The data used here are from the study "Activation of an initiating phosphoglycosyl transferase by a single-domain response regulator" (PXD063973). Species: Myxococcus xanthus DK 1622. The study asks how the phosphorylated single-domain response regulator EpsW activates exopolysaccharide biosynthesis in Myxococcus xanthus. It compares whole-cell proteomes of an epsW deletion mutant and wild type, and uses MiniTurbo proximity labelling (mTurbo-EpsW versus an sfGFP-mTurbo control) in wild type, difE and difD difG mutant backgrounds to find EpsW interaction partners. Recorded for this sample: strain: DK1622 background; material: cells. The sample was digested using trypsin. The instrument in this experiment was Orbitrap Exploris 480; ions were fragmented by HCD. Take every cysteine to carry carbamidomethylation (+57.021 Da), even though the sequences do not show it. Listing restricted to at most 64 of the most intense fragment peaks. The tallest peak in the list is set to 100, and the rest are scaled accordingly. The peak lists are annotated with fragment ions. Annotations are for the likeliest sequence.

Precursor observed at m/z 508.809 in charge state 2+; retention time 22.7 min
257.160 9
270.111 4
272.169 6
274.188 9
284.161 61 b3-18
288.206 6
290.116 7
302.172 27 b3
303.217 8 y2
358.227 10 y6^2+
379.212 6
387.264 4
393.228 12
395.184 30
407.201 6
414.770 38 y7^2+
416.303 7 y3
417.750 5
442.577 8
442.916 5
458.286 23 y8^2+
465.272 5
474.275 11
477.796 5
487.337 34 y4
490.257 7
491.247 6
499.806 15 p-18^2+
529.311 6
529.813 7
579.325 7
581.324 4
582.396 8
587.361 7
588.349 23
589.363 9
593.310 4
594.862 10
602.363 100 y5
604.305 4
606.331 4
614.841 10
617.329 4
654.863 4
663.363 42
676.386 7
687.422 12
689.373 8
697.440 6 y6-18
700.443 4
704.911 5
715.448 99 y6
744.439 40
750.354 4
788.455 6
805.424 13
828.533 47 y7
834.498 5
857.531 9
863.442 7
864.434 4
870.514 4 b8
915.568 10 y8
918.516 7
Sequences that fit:
1) TSLLDAIRK | 99%
Modifications: none
Calculated monoisotopic mass: 1015.6026 Da
Intensity explained: 53%
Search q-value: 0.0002
From protein: Translation initiation factor IF-2 (infB, Q1DAM6)
Stretches of unproven order: none